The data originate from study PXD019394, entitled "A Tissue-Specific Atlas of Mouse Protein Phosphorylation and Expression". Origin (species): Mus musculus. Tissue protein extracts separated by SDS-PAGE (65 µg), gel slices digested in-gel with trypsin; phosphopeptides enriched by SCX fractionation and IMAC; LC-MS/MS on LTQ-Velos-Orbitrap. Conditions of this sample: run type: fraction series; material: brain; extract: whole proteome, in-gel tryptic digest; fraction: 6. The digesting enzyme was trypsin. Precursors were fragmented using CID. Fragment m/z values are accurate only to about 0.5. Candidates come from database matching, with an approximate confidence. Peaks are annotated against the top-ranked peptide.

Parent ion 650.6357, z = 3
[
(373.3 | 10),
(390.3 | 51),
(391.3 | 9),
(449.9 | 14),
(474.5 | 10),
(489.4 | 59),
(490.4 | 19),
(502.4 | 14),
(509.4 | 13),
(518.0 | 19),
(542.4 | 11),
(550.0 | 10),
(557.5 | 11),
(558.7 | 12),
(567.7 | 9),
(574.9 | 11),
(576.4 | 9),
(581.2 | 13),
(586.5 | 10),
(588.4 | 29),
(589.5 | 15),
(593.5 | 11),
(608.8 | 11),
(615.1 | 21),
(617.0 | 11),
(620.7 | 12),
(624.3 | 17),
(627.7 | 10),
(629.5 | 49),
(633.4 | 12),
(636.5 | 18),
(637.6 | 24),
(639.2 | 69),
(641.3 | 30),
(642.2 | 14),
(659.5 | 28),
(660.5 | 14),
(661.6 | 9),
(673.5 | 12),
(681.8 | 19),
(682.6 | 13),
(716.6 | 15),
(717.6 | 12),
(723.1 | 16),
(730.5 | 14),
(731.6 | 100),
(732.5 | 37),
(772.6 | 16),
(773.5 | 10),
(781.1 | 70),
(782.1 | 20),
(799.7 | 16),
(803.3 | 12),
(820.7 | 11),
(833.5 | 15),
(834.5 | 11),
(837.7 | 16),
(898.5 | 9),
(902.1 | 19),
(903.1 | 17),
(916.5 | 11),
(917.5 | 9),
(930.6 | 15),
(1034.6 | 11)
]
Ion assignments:
474.5,b9++
489.4,y5
490.4,y5 isotope
502.4,y9++ or b5
629.5,b12-H2O++
731.6,b13++
781.1,y14++
Peptide call: MAADLSQETAPC(cam)WTGVGR 0.40
Neutral mass: 1948.885 Da